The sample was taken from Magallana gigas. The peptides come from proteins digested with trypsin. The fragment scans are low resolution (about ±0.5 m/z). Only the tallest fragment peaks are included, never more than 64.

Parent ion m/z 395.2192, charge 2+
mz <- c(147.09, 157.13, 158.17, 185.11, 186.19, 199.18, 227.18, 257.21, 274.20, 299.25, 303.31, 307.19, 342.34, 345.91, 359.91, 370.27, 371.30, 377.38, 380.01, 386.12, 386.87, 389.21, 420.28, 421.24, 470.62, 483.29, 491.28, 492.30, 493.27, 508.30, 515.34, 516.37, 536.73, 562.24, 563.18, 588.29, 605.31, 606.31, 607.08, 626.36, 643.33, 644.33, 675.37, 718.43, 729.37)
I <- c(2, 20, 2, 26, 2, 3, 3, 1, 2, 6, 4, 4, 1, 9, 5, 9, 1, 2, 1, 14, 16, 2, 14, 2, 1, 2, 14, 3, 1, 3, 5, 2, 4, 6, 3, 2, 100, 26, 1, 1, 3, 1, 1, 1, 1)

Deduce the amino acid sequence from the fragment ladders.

The 2+ precursor at m/z 395.2192 corresponds to a neutral mass of 788.424 Da.

y ions: C-terminus first, starting mass water plus a proton (19.018):
y2 307.19: +288.17 = maybe C(+57.02) + K/Q; order not shown
y3 420.28: +113.09 = L/I
y4 491.28: +71.00 = A
y5 605.31: +114.03 = N
Last y ion to MH+: 184.12 = maybe A + L/I, or P + S; order not shown

b series, read from the N-terminus, starting from a proton (1.007):
b2 185.11: +184.10 = maybe A + L/I, or P + S; order not shown
b3 299.25: +114.14 = N
b4 370.27: +71.02 = A
b6 643.33: +273.06 = maybe C(+57.02) + L/I, or S + W; order not shown
Between the last b ion and the whole peptide (MH+ - H2O): 128.09 = K/Q

Joining the ladders at b 643.33 and y 307.19: 160.08 = C(+57.02)

These steps get as far as <gap 184.10>NALC(+57.02)(K/Q), leaving the gaps open. Any L could be I.

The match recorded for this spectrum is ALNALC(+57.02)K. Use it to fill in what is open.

- AL: calculated 184.121, observed 184.10
The whole peptide comes to 788.421 Da, against 788.424 measured.

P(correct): 0.99
Assigned peaks: 605.31 -> y5; 606.31 -> y5+i; 185.11 -> b2; 157.13 -> a2; 491.28 -> y4; 420.28 -> y3; 386.12 -> prec-18^2; 370.27 -> b4; 299.25 -> b3; 359.91 -> y6^2; 303.31 -> y5^2; 307.19 -> y2; 492.30 -> y4+i; 643.33 -> b6; 588.29 -> y5-17; 421.24 -> y3+i; 644.33 -> b6+i; 371.30 -> b4+i